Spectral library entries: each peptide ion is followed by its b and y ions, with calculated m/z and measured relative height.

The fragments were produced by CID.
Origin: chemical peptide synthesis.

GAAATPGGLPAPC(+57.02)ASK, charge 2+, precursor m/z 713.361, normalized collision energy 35
234.145 57 (y2) / 271.140 140 (b4)
305.182 32 (y3) / 372.188 1869 (b5)
422.223 9 (y8²⁺) / 450.734 8 (y9²⁺)
465.213 29 (y4) / 469.241 82 (b6)
479.245 27 (y10²⁺) / 526.262 129 (b7)
527.771 1566 (y11²⁺) / 562.265 1418 (y5)
578.295 1460 (y12²⁺) / 583.283 98 (b8)
613.814 261 (y13²⁺) / 633.302 85 (y6)
649.332 246 (y14²⁺) / 684.851 39 (y15²⁺)
696.367 1600 (b9) / 730.355 3093 (y7)
793.420 40 (b10) / 843.439 253 (y8)
864.457 935 (b11) / 900.461 292 (y9)
957.482 424 (y10) / 961.510 18 (b12)
1054.535 9999 (y11) / 1121.541 58 (b13)
1155.583 740 (y12) / 1192.578 153 (b14)
1226.620 54 (y13) / 1279.610 82 (b15)
1297.657 23 (y14)

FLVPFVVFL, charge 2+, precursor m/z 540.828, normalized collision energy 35
261.160 1627 (b2) / 279.170 2470 (y2)
360.228 2276 (b3) / 378.239 4882 (y3)
457.281 1045 (b4) / 477.307 792 (y4)
604.349 533 (b5) / 703.418 9999 (b6)
721.428 3559 (y6) / 802.486 3386 (b7)
820.497 120 (y7) / 949.555 2614 (b8)

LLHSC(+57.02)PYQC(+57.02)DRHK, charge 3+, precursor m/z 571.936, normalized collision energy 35
220.640 597 (y3²⁺) / 226.137 141 (b4²⁺)
227.175 600 (b2) / 278.154 58 (y4²⁺)
284.172 122 (y2) / 306.152 20 (b5²⁺)
354.679 138 (b6²⁺) / 358.169 144 (y5²⁺)
364.234 2624 (b3) / 422.198 729 (y6²⁺)
436.210 267 (b7²⁺) / 440.273 480 (y3)
451.266 364 (b4) / 500.239 651 (b8²⁺)
503.730 522 (y7²⁺) / 552.256 2203 (y8²⁺)
555.300 1000 (y4) / 611.297 560 (b5)
632.271 1053 (y9²⁺) / 637.768 176 (b10²⁺)
675.788 9160 (y10²⁺) / 708.350 118 (b6)
715.330 1273 (y5) / 744.317 9999 (y11²⁺)
784.348 3245 (b12²⁺) / 800.859 303 (y12²⁺)
843.389 1845 (y6) / 871.413 237 (b7)
999.472 105 (b8) / 1006.452 83 (y7)
1103.505 124 (y8) / 1159.502 16 (b9)
1263.536 22 (y9) / 1274.529 311 (b10)
1430.630 24 (b11)

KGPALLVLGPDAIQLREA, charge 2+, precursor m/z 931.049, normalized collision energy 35
283.176 25 (b3) / 354.214 97 (b4)
375.199 170 (y3) / 425.281 58 (b9²⁺)
467.298 635 (b5) / 488.283 225 (y4)
531.321 14 (b11²⁺) / 535.285 109 (y10²⁺)
580.382 1099 (b6) / 591.828 46 (y11²⁺)
616.341 574 (y5) / 623.382 46 (b13²⁺)
641.362 33 (y12²⁺) / 679.450 1850 (b7)
687.411 26 (b14²⁺) / 729.425 320 (y6)
754.446 20 (y14²⁺) / 792.534 3757 (b8)
800.462 3798 (y7) / 822.004 557 (b16²⁺)
838.491 322 (y16²⁺) / 849.556 1996 (b9)
867.001 450 (y17²⁺) / 886.525 938 (b17²⁺)
915.489 186 (y8) / 946.608 32 (b10)
1012.542 4065 (y9) / 1061.635 1776 (b11)
1069.564 9999 (y10) / 1132.672 230 (b12)
1182.648 5829 (y11) / 1245.757 547 (b13)
1281.716 3103 (y12) / 1373.815 194 (b14)
1394.800 1921 (y13) / 1486.899 199 (b15)
1507.884 423 (y14) / 1578.921 63 (y15)
1643.000 21 (b16) / 1675.974 55 (y16)
1732.996 122 (y17)

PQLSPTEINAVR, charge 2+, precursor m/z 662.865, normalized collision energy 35
226.119 2846 (b2) / 274.187 147 (y2)
339.203 2066 (b3) / 345.224 173 (y3)
401.725 3 (y7²⁺) / 426.235 2311 (b4)
450.251 217 (y8²⁺) / 459.267 619 (y4)
493.767 118 (y9²⁺) / 523.287 61 (b5)
550.309 33 (y10²⁺) / 572.352 851 (y5)
614.338 258 (y11²⁺) / 624.335 75 (b6)
701.394 254 (y6) / 753.378 256 (b7)
802.442 305 (y7) / 866.462 318 (b8)
899.495 9999 (y8) / 980.505 30 (b9)
986.527 7519 (y9) / 1051.542 49 (b10)
1099.611 7577 (y10) / 1150.610 287 (b11)
1227.669 175 (y11)

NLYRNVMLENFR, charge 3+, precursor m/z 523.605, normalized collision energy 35
175.119 117 (y1) / 228.134 934 (b2)
274.153 41 (b4²⁺) / 283.140 120 (y4²⁺)
322.187 249 (y2) / 331.174 211 (b5²⁺)
339.682 1372 (y5²⁺) / 380.709 2641 (b6²⁺)
391.198 233 (b3) / 405.202 893 (y6²⁺)
436.230 1278 (y3) / 446.229 2106 (b7²⁺)
454.737 156 (y7²⁺) / 502.771 1187 (b8²⁺)
547.299 136 (b4) / 565.273 2986 (y4)
567.292 770 (b9²⁺) / 589.809 572 (y9²⁺)
624.314 69 (b10²⁺) / 661.342 491 (b5)
671.340 9999 (y10²⁺) / 678.357 5297 (y5)
697.848 131 (b11²⁺) / 727.882 188 (y11²⁺)
760.410 1744 (b6) / 809.397 1866 (y6)
891.451 845 (b7) / 908.466 42 (y7)
1004.535 77 (b8) / 1133.577 16 (b9)

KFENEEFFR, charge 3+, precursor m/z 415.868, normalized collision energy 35
161.597 28 (y2²⁺) / 175.119 878 (y1)
203.110 16 (b3²⁺) / 235.132 1691 (y3²⁺)
260.132 98 (b4²⁺) / 276.171 439 (b2)
299.653 431 (y4²⁺) / 322.187 2741 (y2)
324.653 1774 (b5²⁺) / 364.174 488 (y5²⁺)
389.174 5151 (b6²⁺) / 405.213 1643 (b3)
421.196 77 (y6²⁺) / 462.709 1023 (b7²⁺)
469.256 9999 (y3) / 519.256 920 (b4)
536.243 272 (b8²⁺) / 559.251 424 (y8²⁺)
598.298 2275 (y4) / 648.299 2014 (b5)
727.341 49 (y5) / 777.341 893 (b6)
841.384 7 (y6) / 924.410 28 (b7)

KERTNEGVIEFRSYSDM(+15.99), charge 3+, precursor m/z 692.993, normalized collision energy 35
258.145 21 (b2) / 258.150 21 (b4²⁺)
281.080 593 (y2) / 315.172 59 (b5²⁺)
368.112 886 (y3) / 379.693 391 (b6²⁺)
387.658 51 (y6²⁺) / 408.204 586 (b7²⁺)
414.246 245 (b3) / 457.738 3554 (b8²⁺)
461.192 89 (y7²⁺) / 514.280 3315 (b9²⁺)
515.294 440 (b4) / 525.714 326 (y8²⁺)
531.176 384 (y4) / 578.801 3447 (b10²⁺)
582.255 1500 (y9²⁺) / 618.208 1409 (y5)
629.337 2834 (b5) / 652.336 1390 (b11²⁺)
660.300 5551 (y11²⁺) / 730.386 2467 (b12²⁺)
758.379 427 (b6) / 773.902 1258 (b13²⁺)
774.309 1258 (y6) / 781.843 28 (y13²⁺)
815.401 577 (b7) / 832.367 373 (y14²⁺)
855.434 7411 (b14²⁺) / 898.950 1557 (b15²⁺)
910.418 191 (y15²⁺) / 914.469 1974 (b8)
921.377 3195 (y7) / 956.463 9999 (b16²⁺)
974.939 655 (y16²⁺) / 1027.553 436 (b9)
1050.420 3034 (y8) / 1156.596 356 (b10)
1163.504 2092 (y9) / 1262.572 33 (y10)
1303.664 27 (b11) / 1319.594 132 (y11)
1448.636 23 (y12)

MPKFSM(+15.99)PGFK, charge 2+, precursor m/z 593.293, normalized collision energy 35
229.101 474 (b2) / 294.181 249 (y2)
296.152 48 (b5²⁺) / 298.149 58 (y5²⁺)
351.203 66 (y3) / 357.195 724 (b3)
415.199 208 (y7²⁺) / 418.196 78 (b7²⁺)
446.706 460 (b8²⁺) / 448.255 1249 (y4)
479.247 9999 (y8²⁺) / 504.264 752 (b4)
520.241 764 (b9²⁺) / 527.773 4692 (y9²⁺)
595.291 33 (y5) / 682.323 1676 (y6)
738.331 776 (b6) / 829.391 3342 (y7)
835.384 129 (b7) / 892.406 143 (b8)
957.486 1110 (y8) / 1039.474 1077 (b9)
1054.539 599 (y9)

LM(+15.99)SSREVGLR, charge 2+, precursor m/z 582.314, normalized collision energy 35
175.119 652 (y1) / 261.127 150 (b2)
287.171 58 (y5²⁺) / 288.203 169 (y2)
296.150 21 (b5²⁺) / 345.224 465 (y3)
348.159 184 (b3) / 360.671 67 (b6²⁺)
365.222 221 (y6²⁺) / 408.738 711 (y7²⁺)
410.205 79 (b7²⁺) / 438.716 145 (b8²⁺)
444.293 3515 (y4) / 452.254 1156 (y8²⁺)
495.258 158 (b9²⁺) / 573.336 9999 (y5)
591.292 205 (b5) / 720.334 1899 (b6)
729.437 136 (y6) / 816.469 325 (y7)
819.403 324 (b7) / 876.424 317 (b8)
903.501 156 (y8) / 989.508 1481 (b9)
1050.536 6 (y9)

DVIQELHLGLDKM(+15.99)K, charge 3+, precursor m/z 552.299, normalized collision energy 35
211.625 10 (y3²⁺) / 215.103 786 (b2)
269.139 12 (y4²⁺) / 294.148 32 (y2)
328.187 218 (b3) / 354.191 41 (y6²⁺)
410.733 92 (y7²⁺) / 418.219 4 (b7²⁺)
422.243 141 (y3) / 456.245 32 (b4)
479.263 259 (y8²⁺) / 503.272 63 (b9²⁺)
535.805 379 (y9²⁺) / 537.270 135 (y4)
559.814 14 (b10²⁺) / 585.288 70 (b5)
600.326 1106 (y10²⁺) / 617.327 50 (b11²⁺)
650.354 32 (y5) / 664.356 3232 (y11²⁺)
681.375 14 (b12²⁺) / 698.372 60 (b6)
707.376 209 (y6) / 720.898 9999 (y12²⁺)
754.893 44 (b13²⁺) / 770.432 22 (y13²⁺)
820.460 36 (y7) / 835.431 50 (b7)
948.515 9 (b8) / 957.519 16 (y8)
1005.536 26 (b9) / 1070.603 9 (y9)
1118.620 2 (b10) / 1199.645 3 (y10)
1233.647 14 (b11) / 1361.742 8 (b12)

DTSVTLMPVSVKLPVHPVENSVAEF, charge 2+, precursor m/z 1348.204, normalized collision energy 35
403.182 78 (b4) / 465.234 151 (y4)
504.230 198 (b5) / 552.266 79 (y5)
617.314 1022 (b6) / 666.309 112 (y6)
686.381 211 (b13²⁺) / 719.372 28 (y13²⁺)
734.908 19 (b14²⁺) / 748.355 1143 (b7)
783.420 133 (y14²⁺) / 784.442 69 (b15²⁺)
795.352 298 (y7) / 845.407 154 (b8)
852.971 199 (b16²⁺) / 876.470 245 (y16²⁺)
894.420 146 (y8) / 901.498 142 (b17²⁺)
944.476 276 (b9) / 951.032 216 (b18²⁺)
974.531 3181 (y18²⁺) / 991.473 2844 (y9)
1015.553 392 (b19²⁺) / 1031.508 604 (b10)
1040.051 1539 (y19²⁺) / 1072.575 1082 (b20²⁺)
1096.593 617 (y20²⁺) / 1116.091 763 (b21²⁺)
1128.532 2029 (y10) / 1130.576 612 (b11)
1147.117 1682 (y21²⁺) / 1165.625 1034 (b22²⁺)
1196.651 181 (y22²⁺) / 1201.143 989 (b23²⁺)
1227.600 196 (y11) / 1240.167 294 (y23²⁺)
1258.671 166 (b12) / 1265.665 4321 (b24²⁺)
1290.691 2842 (y24²⁺) / 1324.653 4128 (y12)
1371.755 2387 (b13) / 1437.737 1859 (y13)
1468.808 116 (b14) / 1565.832 3261 (y14)
1567.876 2322 (b15) / 1664.901 907 (y15)
1704.935 4951 (b16) / 1751.933 2364 (y16)
1801.988 157 (b17) / 1851.001 266 (y17)
1901.057 523 (b18) / 1948.054 9999 (y18)